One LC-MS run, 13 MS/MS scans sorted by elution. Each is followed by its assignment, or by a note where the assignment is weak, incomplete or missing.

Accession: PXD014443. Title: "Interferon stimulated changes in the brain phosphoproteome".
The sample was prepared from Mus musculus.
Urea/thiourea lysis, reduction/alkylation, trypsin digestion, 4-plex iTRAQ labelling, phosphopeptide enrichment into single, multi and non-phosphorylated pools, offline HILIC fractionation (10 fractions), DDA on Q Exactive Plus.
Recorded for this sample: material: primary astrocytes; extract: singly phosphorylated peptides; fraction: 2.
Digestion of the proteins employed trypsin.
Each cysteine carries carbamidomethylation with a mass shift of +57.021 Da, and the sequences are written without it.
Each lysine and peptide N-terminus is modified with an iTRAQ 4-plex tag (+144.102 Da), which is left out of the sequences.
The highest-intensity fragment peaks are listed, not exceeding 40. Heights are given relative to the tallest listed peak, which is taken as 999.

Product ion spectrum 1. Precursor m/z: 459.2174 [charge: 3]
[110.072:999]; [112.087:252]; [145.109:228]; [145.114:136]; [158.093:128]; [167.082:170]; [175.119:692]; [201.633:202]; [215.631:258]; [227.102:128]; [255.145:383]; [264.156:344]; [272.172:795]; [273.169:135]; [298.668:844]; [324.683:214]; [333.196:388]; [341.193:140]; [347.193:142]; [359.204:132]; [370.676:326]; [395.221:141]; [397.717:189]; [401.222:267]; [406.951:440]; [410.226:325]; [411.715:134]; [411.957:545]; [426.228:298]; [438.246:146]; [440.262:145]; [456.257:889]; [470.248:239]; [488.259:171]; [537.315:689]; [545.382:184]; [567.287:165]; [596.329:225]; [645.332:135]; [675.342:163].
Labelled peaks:
175.119: y1
272.172: y2
273.169: b1
488.259: b3
370.676: b5++
158.093: y1-NH3
255.145: y2-NH3
341.193: y3-H3PO4
440.262: y4-H3PO4
537.315: y5-H3PO4
470.248: b3-H2O
110.072: immonium H
112.087: immonium R-NH3
145.109: cleaved tag
Putative peptide: QQSHDPVS(ph)PR selected as M+1
Estimated probability: 99%
Competing matches: none close
Precursor neutral mass: 1374.630 Da (M+1 peak)

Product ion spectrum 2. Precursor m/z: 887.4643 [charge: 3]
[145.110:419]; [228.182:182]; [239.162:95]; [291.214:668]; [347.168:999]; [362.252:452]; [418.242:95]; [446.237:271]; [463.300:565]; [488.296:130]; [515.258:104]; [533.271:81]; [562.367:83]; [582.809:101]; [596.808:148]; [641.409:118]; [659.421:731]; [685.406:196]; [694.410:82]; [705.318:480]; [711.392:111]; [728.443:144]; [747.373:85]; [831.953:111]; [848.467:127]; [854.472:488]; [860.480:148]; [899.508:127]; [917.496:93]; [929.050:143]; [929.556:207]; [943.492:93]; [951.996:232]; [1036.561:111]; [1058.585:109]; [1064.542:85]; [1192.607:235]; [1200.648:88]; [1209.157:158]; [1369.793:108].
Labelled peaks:
291.214: y1
362.252: y2
463.300: y3
562.367: y4
659.421: y5
347.168: b2
446.237: b3
533.271: b4
705.318: b6
1064.542: b8
1192.607: b9
596.808: b9++
831.953: b12++
917.496: b14++
641.409: y5-H2O
728.443: y6-H3PO4
899.508: y8-H3PO4
1369.793: y11-H3PO4
685.406: y11-H3PO4++
929.050: y14-H3PO4++
1058.585: y17-H3PO4++
515.258: b4-H2O
951.996: b15-H3PO4++
418.242: a3
854.472: parent-H3PO4+++
488.296: SKQ internal
145.110: cleaved tag
929.556: y14-H3PO4++ iso1
Putative peptide: SDVSGDSKQPTKGNS(ph)PVTAK selected as M+1
Estimated probability: 99%
Competing matches: none close
Precursor neutral mass: 2659.371 Da (M+1 peak)

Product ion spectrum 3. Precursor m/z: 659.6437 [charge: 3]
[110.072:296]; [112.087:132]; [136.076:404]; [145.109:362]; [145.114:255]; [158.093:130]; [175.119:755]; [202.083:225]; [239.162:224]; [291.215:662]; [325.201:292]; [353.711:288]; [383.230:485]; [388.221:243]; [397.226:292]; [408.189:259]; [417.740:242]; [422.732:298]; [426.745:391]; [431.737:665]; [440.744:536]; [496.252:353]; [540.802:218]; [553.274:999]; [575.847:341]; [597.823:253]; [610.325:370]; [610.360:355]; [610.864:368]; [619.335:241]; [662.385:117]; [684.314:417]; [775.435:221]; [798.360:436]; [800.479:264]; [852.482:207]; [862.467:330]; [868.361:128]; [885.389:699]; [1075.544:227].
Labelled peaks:
175.119: y1
496.252: y4
553.274: y5
684.314: y6
798.360: y7
885.389: y8
158.093: y1-NH3
408.189: y3-NH3
868.361: y8-NH3
325.201: b3-H3PO4++
353.711: b4-H3PO4++
397.226: b5-H3PO4++
440.744: b6-H3PO4++
540.802: b8-H3PO4++
597.823: b9-H3PO4++
202.083: SN internal
112.087: immonium R-NH3
136.076: immonium Y
145.109: cleaved tag
Putative peptide: KYS(ph)GSSLSNMGAYSR selected as M+1
Estimated probability: 98%
Competing matches: none close
Precursor neutral mass: 1975.909 Da (M+1 peak)

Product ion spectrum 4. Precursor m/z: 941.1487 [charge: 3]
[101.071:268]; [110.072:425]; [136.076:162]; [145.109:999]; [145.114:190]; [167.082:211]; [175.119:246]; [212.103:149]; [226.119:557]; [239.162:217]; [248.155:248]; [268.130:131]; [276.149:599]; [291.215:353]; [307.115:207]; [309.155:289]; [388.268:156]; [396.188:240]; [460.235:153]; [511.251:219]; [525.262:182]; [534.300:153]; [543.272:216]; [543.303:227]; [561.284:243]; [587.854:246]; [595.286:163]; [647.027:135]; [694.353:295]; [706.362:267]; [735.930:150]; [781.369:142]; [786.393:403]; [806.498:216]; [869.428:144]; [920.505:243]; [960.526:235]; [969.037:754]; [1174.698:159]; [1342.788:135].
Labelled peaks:
291.215: y1
534.300: y3
806.498: y4
1174.698: y8
587.854: y8++
276.149: b1
460.235: b3
561.284: b4
786.393: b6
1342.788: y10-H3PO4
735.930: y12-H3PO4++
920.505: y16-H3PO4++
969.037: y17-H3PO4++
543.272: b4-H2O
248.155: a1
309.155: PPN internal
396.188: PPNS internal
511.251: PSTPQ internal
101.071: immonium Q
145.109: cleaved tag
Putative peptide: MPSTPQPPNSAGAVS(ph)PTGIKNEK selected as M+1
Estimated probability: 95%
Competing matches: none close
Precursor neutral mass: 2820.424 Da (M+1 peak)

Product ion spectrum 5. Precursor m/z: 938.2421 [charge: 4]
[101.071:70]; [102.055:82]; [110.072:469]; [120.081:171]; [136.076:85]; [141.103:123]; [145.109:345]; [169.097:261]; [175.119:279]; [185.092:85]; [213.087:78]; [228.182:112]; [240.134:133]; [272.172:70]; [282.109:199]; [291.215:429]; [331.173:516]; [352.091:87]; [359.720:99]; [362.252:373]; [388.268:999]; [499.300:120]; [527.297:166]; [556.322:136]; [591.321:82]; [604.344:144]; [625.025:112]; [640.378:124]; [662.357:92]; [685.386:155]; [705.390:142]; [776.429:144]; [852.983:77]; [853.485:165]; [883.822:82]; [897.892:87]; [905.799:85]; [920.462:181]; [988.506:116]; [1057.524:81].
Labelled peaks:
291.215: y1
388.268: y2
604.344: y4
705.390: y5
776.429: y6
988.506: y8
331.173: b2
527.297: b4
640.378: b5
852.983: b13++
625.025: b15+++
499.300: y3-H2O
1057.524: y9-H3PO4
141.103: PA-CO internal
169.097: PA internal
185.092: PS internal
213.087: DP internal
240.134: PAA internal
352.091: PSS(ph) internal
102.055: immonium E
110.072: immonium H
145.109: cleaved tag
853.485: b13++ iso1
Putative peptide: ADPVLLNNHSNLKPAPTVPAAPSS(ph)PDATSEPK selected as M+2
Estimated probability: 75%
Competing matches: ADPVLLNNHSNLKPAPTVPAAPS(ph)SPDATSEPK selected as M+2 5%; ADPVLLNNHSNLKPAPT(ph)VPAAPSSPDATSEPK selected as M+2 5%; another sequence or form 15%
Precursor neutral mass: 3748.939 Da (M+2 peak)

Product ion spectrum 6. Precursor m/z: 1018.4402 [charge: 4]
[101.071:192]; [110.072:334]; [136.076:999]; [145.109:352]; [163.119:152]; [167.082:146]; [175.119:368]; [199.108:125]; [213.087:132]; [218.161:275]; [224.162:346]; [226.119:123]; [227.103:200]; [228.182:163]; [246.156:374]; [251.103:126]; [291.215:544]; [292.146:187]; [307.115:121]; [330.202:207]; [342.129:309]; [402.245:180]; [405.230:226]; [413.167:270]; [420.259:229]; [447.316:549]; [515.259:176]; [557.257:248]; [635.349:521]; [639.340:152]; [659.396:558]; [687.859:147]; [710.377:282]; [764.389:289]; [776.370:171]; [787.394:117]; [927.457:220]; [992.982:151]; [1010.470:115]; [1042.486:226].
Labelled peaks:
291.215: y1
420.259: y2
635.349: y4
764.389: y5
927.457: y6
1042.486: y7
246.156: b1
515.259: b4
776.370: b6
1010.470: b8
787.394: b11++
992.982: b15++
402.245: y2-H2O
218.161: a1
199.108: PE-CO internal
213.087: PD internal
227.103: PE internal
342.129: PDE internal
101.071: immonium Q
136.076: immonium Y
145.109: cleaved tag
Putative peptide: TPGDFNYAYQKPENAAGS(ph)PDEEDYDYESQEK selected as M+1
Estimated probability: 80%
Competing matches: TPGDFNYAYQKPEN(deam)AAGS(ph)PDEEDYDYESQEK 5%; another sequence or form 15%
Precursor neutral mass: 4069.732 Da (M+1 peak)

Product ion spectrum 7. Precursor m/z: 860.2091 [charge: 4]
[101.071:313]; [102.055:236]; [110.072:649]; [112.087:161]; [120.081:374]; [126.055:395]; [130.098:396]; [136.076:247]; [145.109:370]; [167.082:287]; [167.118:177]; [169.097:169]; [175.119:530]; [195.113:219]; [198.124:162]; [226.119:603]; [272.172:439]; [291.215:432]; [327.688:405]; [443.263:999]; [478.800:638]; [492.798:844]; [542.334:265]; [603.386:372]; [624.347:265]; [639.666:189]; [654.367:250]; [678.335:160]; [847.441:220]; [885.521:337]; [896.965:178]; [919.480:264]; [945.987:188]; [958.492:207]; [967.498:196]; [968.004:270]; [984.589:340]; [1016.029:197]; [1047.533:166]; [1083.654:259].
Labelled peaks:
175.119: y1
272.172: y2
654.367: y5
327.688: y5++
603.386: b2
885.521: b5
443.263: b5++
984.589: b6
492.798: b6++
1083.654: b7
542.334: b7++
967.498: y18-H3PO4++
1016.029: y19-H3PO4++
167.118: PP-CO internal
169.097: PA internal
195.113: PP internal
198.124: PQ-CO internal
226.119: PQ internal
101.071: immonium Q
102.055: immonium E
112.087: immonium R-NH3
145.109: cleaved tag
968.004: y18-H3PO4++ iso1
Putative peptide: KWPQGVVPQPPPSTPATTEITTT(ph)PERPR selected as M+1
Estimated probability: 40%
Competing matches: KWPQGVVPQPPPST(ph)PATTEITTTPERPR selected as M+1 15%; KWPQGVVPQPPPS(ph)TPATTEITTTPERPR selected as M+1 10%; KWPQGVVPQPPPSTPATTEITT(ph)TPERPR selected as M+1 5%; another sequence or form 30%
Precursor neutral mass: 3436.807 Da (M+1 peak)

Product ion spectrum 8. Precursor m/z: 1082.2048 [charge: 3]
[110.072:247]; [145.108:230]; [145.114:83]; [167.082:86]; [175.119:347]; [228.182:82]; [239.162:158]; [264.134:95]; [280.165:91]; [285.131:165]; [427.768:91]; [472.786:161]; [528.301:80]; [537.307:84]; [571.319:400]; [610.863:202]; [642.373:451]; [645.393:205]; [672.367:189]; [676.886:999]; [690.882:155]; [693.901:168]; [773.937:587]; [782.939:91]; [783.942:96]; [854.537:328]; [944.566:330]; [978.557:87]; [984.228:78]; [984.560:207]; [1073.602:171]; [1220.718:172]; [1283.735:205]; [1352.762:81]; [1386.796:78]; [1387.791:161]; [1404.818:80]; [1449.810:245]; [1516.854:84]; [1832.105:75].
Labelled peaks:
175.119: y1
571.319: y5
672.367: y6
944.566: y7
472.786: y7++
1073.602: y8
537.307: y8++
1283.735: y10
642.373: y10++
528.301: y8-H2O++
1352.762: y11-H3PO4
676.886: y11-H3PO4++
1449.810: y12-H3PO4
773.937: y13-H3PO4++
854.537: b6-H3PO4
427.768: b6-H3PO4++
145.108: cleaved tag
Putative peptide: LSPAKS(ph)PSLSPS(ph)PPS(ph)PIEKTPLGER
Estimated probability: 35%
Competing matches: LSPAKS(ph)PSLS(ph)PSPPS(ph)PIEKTPLGER 20%; LS(ph)PAKSPSLSPS(ph)PPS(ph)PIEKTPLGER 15%; LSPAKS(ph)PS(ph)LSPSPPS(ph)PIEKTPLGER 10%; another sequence or form 20%
Precursor neutral mass: 3243.593 Da

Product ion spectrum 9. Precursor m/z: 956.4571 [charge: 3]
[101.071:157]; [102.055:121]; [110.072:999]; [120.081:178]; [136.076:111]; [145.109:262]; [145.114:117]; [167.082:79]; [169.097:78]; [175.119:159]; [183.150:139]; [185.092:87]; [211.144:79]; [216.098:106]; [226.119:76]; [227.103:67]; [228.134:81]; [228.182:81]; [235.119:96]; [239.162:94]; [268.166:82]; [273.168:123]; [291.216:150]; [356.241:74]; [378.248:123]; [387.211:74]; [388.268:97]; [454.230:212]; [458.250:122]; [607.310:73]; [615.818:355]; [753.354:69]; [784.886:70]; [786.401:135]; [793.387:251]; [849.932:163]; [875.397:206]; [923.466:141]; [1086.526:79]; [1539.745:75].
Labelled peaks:
786.401: y8
923.466: y9
273.168: b1
387.211: b3
458.250: b4
875.397: b8
228.134: y2-H2O
615.818: b10-H3PO4++
793.387: b13-H3PO4++
849.932: b14-H3PO4++
183.150: PL-CO internal
211.144: PL internal
216.098: SQ internal
227.103: PE internal
235.119: HP internal
268.166: PLG internal
454.230: PLGAD internal
753.354: PEELFH internal
101.071: immonium Q
102.055: immonium E
110.072: immonium H
120.081: immonium F
145.109: cleaved tag
Putative peptide: QGGASQSDKT(ph)PEELFHPLGADSQV selected as M+1
Estimated probability: 80%
Competing matches: another sequence or form 20%
Precursor neutral mass: 2866.349 Da (M+1 peak)

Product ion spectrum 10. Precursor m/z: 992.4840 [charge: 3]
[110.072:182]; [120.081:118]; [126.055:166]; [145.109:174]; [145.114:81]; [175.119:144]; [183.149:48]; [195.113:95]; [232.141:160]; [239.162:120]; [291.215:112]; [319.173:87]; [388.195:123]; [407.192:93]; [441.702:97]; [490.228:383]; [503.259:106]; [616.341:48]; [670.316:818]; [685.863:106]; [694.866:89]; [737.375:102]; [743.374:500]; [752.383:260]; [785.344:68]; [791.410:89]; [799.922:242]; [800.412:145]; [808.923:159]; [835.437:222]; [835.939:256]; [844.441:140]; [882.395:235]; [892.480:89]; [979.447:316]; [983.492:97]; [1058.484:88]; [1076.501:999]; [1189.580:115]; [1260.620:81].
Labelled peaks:
175.119: y1
670.316: y6
785.344: y7
882.395: y8
441.702: y8++
979.447: y9
490.228: y9++
1076.501: y10
1189.580: y11
1260.620: y12
232.141: b1
319.173: b2
1058.484: y10-H2O
388.195: b3-H3PO4
694.866: b11-H3PO4++
752.383: b12-H3PO4++
808.923: b13-H3PO4++
844.441: b14-H3PO4++
195.113: PP internal
407.192: PPPD internal
503.259: DKD internal
616.341: LDKD internal
145.109: cleaved tag
Putative peptide: SSS(ph)TGNLLDKDDLALPPPDYGTSSR selected as M+1
Estimated probability: 75%
Competing matches: SSST(ph)GNLLDKDDLALPPPDYGTSSR selected as M+1 20%
Precursor neutral mass: 2974.430 Da (M+1 peak)

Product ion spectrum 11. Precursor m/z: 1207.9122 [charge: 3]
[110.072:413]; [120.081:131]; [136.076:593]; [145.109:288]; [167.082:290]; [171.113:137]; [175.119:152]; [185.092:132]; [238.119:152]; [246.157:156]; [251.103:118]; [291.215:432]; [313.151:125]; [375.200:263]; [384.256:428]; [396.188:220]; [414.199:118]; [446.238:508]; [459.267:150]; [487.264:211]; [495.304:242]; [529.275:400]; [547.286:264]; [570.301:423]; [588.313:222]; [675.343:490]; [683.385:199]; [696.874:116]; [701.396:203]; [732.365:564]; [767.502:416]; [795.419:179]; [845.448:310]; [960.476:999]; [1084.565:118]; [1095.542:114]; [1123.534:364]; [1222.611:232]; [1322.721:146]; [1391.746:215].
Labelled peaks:
291.215: y1
495.304: y3
767.502: y4
384.256: y4++
246.157: b1
375.200: b2
446.238: b3
547.286: b4
675.343: b5
732.365: b6
845.448: b7
960.476: b8
1123.534: b9
1222.611: b10
1322.721: y9-H3PO4
529.275: b4-H2O
1095.542: a9
167.082: PS-H2O internal
171.113: GL internal
185.092: PS internal
313.151: PSAG internal
414.199: QGLD internal
120.081: immonium F
136.076: immonium Y
145.109: cleaved tag
Putative peptide: TEATQGLDYVPSAGTIS(ph)PTSS(ph)LEEDKGFK selected as M+1
Estimated probability: 30%
Competing matches: TEATQGLDYVPSAGTISPTS(ph)S(ph)LEEDKGFK selected as M+1 20%; TEATQGLDYVPS(ph)AGTISPTSS(ph)LEEDKGFK selected as M+1 15%; TEATQGLDYVPSAGT(ph)ISPTSS(ph)LEEDKGFK selected as M+1 5%; another sequence or form 30%
Precursor neutral mass: 3620.715 Da (M+1 peak)

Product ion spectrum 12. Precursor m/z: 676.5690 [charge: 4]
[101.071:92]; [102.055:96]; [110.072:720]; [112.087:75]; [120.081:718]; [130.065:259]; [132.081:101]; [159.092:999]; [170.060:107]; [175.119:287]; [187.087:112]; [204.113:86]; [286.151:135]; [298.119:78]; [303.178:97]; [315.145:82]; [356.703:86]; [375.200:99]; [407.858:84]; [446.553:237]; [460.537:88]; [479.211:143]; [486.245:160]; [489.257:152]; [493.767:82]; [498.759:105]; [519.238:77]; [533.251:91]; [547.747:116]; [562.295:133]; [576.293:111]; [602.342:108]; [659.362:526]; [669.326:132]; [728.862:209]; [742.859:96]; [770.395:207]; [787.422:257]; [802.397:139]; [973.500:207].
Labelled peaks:
175.119: y1
303.178: y2
489.257: y3
602.342: y4
659.362: y5
787.422: y6
973.500: y7
479.211: b11+++
286.151: y2-NH3
770.395: y6-NH3
356.703: b5-H3PO4++
547.747: b8-H2O++
576.293: b9-H3PO4++
669.326: b11-H3PO4++
742.859: b12-H3PO4++
315.145: WQ internal
519.238: FWQG internal
101.071: immonium Q
102.055: immonium E
110.072: immonium H
112.087: immonium R-NH3
120.081: immonium F
159.092: immonium W
Putative peptide: RRAS(ph)DSNTHEGFFWQGLWQR selected as M+1
Estimated probability: 85%
Competing matches: RRASDS(ph)NTHEGFFWQGLWQR selected as M+1 5%; RRASDSNT(ph)HEGFFWQGLWQR selected as M+1 5%
Precursor neutral mass: 2702.247 Da (M+1 peak)

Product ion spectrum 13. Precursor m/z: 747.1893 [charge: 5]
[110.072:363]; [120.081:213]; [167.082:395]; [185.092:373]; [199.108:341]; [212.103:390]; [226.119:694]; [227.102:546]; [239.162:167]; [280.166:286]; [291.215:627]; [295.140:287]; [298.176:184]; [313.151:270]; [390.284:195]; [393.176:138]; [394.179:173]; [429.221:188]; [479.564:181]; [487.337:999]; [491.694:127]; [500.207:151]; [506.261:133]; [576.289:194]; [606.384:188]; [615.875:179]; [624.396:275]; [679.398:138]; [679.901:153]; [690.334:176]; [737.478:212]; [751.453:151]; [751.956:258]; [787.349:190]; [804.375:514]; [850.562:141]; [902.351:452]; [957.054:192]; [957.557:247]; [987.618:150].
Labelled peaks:
291.215: y1
390.284: y2
487.337: y3
624.396: y4
737.478: y5
850.562: y6
987.618: y7
615.875: y10++
751.453: y13++
957.054: y17++
902.351: b6
606.384: y4-H2O
429.221: b3-H3PO4
576.289: b4-H3PO4
690.334: b5-H3PO4
804.375: b6-H3PO4
167.082: PS-H2O internal
185.092: PS internal
199.108: PE-CO internal
212.103: NP internal
226.119: PQ internal
227.102: PE internal
280.166: PSL-H2O internal
295.140: PNT-H2O internal
298.176: PSL internal
313.151: PNT internal
110.072: immonium H
120.081: immonium F
751.956: y13++ iso1
957.557: y17++ iso1
Putative peptide: TNS(ph)FNNPQPEPSLPAPNTVTAVTAAHILHPVK selected as M+1
Estimated probability: 70%
Competing matches: T(ph)NSFNNPQPEPSLPAPNTVTAVTAAHILHPVK selected as M+1 10%; TNS(ph)FNNPQPEPSLPAPN(deam)TVTAVTAAHILHPVK 10%; another sequence or form 10%
Precursor neutral mass: 3730.910 Da (M+1 peak)